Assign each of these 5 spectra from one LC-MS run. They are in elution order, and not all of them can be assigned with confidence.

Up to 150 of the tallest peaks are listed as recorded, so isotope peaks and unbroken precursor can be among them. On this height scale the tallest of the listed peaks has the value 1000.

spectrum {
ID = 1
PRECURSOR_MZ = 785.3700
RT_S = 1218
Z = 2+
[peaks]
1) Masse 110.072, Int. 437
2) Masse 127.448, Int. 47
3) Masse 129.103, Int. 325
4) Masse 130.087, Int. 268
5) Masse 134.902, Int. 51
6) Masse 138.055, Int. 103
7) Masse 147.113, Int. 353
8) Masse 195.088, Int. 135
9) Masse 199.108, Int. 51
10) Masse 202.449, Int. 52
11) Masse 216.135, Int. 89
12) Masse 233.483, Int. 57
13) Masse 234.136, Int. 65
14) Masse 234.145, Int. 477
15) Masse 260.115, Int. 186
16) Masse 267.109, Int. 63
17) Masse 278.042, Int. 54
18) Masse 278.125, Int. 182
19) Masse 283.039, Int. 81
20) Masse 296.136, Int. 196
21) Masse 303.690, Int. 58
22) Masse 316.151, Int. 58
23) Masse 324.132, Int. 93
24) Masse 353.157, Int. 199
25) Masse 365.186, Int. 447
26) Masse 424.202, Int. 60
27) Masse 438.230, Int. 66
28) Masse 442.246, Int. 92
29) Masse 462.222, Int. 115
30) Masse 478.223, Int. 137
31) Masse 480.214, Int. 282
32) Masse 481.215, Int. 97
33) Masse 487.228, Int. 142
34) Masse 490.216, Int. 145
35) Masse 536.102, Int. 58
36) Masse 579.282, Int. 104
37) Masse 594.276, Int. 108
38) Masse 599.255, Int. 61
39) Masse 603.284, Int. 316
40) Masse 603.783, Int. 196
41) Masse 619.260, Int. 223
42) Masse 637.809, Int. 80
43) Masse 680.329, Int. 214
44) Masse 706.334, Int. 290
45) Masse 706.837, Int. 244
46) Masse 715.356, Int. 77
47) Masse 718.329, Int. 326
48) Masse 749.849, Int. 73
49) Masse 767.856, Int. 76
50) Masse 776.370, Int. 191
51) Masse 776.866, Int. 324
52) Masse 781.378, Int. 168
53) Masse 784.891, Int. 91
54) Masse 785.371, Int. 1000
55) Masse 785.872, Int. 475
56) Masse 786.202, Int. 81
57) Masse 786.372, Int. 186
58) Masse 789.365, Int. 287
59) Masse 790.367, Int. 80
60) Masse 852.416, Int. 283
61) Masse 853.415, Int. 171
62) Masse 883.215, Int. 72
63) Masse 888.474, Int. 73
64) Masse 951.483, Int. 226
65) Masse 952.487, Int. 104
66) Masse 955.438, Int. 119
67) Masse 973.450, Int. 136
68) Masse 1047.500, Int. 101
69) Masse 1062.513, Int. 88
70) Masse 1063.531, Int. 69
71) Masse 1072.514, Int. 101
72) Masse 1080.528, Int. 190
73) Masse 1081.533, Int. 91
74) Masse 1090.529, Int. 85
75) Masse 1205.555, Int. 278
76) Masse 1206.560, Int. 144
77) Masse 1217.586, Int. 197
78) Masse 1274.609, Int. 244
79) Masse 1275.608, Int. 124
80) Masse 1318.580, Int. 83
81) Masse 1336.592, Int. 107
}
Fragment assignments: no assignments
Call: no peptide assigned

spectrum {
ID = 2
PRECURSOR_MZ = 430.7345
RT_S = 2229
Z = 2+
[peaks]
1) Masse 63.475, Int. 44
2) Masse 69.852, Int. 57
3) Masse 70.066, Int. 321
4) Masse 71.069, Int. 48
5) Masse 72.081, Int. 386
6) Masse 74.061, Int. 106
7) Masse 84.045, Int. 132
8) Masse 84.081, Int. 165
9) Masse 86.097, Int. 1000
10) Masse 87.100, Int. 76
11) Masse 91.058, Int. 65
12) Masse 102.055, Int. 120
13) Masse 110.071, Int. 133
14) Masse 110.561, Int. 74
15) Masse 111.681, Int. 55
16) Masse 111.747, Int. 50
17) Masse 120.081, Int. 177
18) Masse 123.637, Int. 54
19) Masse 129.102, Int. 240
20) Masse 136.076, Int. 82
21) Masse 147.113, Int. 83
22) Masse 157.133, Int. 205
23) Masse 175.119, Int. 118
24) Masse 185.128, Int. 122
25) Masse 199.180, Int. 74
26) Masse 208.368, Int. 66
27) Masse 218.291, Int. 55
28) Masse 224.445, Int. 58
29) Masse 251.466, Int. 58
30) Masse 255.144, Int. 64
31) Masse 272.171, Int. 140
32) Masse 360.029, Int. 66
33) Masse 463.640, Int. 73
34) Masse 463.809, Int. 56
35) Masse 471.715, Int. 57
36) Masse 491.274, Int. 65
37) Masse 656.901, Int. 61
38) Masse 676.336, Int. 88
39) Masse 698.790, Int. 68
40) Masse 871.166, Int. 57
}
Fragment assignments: no assignments
Call: not identified

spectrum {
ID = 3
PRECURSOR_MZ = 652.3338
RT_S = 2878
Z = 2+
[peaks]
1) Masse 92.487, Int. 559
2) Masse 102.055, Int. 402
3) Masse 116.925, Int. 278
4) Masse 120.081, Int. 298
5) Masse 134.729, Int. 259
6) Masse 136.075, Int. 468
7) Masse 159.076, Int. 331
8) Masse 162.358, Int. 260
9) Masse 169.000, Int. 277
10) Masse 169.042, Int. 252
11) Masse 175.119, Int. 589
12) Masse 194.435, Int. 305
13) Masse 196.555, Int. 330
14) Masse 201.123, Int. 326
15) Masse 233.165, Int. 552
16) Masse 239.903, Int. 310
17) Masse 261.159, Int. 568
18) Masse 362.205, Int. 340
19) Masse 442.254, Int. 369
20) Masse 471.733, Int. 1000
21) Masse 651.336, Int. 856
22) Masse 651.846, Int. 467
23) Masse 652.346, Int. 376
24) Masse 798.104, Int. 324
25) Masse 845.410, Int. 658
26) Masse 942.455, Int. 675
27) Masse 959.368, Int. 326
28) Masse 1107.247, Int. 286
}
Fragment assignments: y1 +R 175.119, y7 845.410, y8 +P 942.455, y8^2+ 471.733, b2 +LF 261.159, b3 +T 362.205, a2 233.165, E immonium 102.055, F immonium 120.081
Call: LFTPGEEQQVR [70%] / none of these [30%]

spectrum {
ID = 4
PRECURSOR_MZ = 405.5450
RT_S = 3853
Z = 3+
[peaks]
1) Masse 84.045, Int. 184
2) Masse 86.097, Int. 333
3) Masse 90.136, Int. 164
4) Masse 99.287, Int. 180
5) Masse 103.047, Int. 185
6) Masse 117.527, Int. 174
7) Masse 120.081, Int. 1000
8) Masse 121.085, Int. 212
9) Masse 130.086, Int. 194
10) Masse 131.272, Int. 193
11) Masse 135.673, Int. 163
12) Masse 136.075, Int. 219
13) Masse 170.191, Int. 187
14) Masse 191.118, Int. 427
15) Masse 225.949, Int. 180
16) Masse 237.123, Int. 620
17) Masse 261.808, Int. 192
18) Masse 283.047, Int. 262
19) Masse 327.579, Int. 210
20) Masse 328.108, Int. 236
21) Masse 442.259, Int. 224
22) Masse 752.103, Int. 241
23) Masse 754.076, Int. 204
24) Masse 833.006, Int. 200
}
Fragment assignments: no assignments
Call: unknown

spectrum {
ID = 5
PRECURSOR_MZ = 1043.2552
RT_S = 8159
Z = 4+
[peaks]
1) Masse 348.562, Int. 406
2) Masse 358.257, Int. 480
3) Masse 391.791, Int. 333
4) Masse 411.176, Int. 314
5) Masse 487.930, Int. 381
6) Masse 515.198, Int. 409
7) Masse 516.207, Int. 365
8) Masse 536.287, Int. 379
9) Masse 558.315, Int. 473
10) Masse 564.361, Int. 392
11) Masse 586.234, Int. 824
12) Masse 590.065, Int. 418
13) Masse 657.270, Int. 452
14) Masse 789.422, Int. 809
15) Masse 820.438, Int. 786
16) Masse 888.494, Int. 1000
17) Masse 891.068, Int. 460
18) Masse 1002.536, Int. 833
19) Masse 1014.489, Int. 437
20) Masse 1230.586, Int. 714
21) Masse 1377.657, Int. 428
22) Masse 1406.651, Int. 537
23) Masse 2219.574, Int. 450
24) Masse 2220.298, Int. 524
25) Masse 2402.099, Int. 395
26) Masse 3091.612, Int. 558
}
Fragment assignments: no assignments
Call: no peptide assigned

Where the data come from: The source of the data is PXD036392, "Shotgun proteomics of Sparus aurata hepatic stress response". Sample: Sparus aurata. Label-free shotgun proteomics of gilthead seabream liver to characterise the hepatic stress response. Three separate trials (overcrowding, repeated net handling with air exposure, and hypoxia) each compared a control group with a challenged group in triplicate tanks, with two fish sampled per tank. Sample conditions: material: liver; trial: overcrowding; time: 54 days. The peptides come from proteins digested with trypsin. Instrument = Q Exactive.